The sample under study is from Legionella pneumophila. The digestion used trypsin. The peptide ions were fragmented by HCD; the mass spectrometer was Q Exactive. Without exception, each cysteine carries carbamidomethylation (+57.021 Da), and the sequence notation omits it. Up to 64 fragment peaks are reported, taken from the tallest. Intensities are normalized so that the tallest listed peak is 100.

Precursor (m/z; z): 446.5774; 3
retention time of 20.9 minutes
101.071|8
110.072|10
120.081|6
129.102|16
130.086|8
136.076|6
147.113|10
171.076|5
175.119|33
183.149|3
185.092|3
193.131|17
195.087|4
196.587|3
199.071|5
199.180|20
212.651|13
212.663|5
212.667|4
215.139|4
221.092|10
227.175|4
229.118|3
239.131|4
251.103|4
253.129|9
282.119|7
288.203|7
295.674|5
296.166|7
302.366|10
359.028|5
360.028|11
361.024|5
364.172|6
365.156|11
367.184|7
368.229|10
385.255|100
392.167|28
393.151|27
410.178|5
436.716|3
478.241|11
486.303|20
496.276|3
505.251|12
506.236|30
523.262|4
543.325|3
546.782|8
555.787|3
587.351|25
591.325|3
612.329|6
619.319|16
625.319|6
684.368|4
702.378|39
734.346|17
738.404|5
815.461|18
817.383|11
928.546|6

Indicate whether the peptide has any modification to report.
No, there is none to report.

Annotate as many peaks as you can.
175.119 = y1 | 288.203 = y2 | 385.255 = y3 | 193.131 = y3(2+) | 486.303 = y4 | 587.351 = y5 | 702.378 = y6 | 815.461 = y7 | 928.546 = y8 | 410.178 = b4 | 523.262 = b5 | 368.229 = y3-NH3 | 684.368 = y6-H2O | 199.071 = b2-NH3 | 392.167 = b4-H2O | 393.151 = b4-NH3 | 196.587 = b4-H2O(2+) | 505.251 = b5-H2O | 506.236 = b5-NH3 | 253.129 = b5-H2O(2+) | 619.319 = b6-NH3 | 734.346 = b7-NH3 | 367.184 = b7-H2O(2+) | 101.071 = a1 | 195.087 = int(GH) | 199.180 = int(LL-CO) | 227.175 = int(LL) | 229.118 = int(LD) | 282.119 = int(SGH) | 110.072 = H immonium

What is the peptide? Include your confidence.
QSGHLLDTTPLR, very high

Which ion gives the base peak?
What appears at m/z 385.255 is y3, namely the last 3 residues (PLR), charge 1+.

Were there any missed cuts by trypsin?
No site was missed.

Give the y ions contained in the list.
y1, y2, y3, y4, y5, y6, y7 and y8.